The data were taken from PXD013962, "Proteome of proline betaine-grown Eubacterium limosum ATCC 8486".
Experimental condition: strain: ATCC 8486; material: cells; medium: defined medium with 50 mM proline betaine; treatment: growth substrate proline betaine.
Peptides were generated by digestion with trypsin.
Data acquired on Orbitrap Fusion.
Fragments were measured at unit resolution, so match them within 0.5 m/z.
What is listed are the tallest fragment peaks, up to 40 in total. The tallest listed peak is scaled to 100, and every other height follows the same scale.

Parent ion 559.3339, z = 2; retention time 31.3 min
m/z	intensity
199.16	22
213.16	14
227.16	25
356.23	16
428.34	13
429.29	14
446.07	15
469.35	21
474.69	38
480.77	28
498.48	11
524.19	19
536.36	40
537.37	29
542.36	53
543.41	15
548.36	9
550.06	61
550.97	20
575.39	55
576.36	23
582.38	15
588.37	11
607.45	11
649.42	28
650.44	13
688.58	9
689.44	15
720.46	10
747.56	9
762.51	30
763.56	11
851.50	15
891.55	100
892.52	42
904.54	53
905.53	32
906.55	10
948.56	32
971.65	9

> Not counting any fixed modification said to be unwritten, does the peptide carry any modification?
Modifications to report: none.

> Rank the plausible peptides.
LIELINQFK (99%)

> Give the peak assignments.
a2 = 199.16 | b2 = 227.16 | b3 = 356.23 | b4 = 469.35 | y4 = 536.36 | parent-H2O++ = 550.06 | b5 = 582.38 | y5 = 649.42 | y5 iso1 = 650.44 | y6 = 762.51 | y6 iso1 = 763.56 | y7 = 891.55 | y7 iso1 = 892.52 | b8 = 971.65

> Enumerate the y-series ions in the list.
y4, y5, y6 and y7.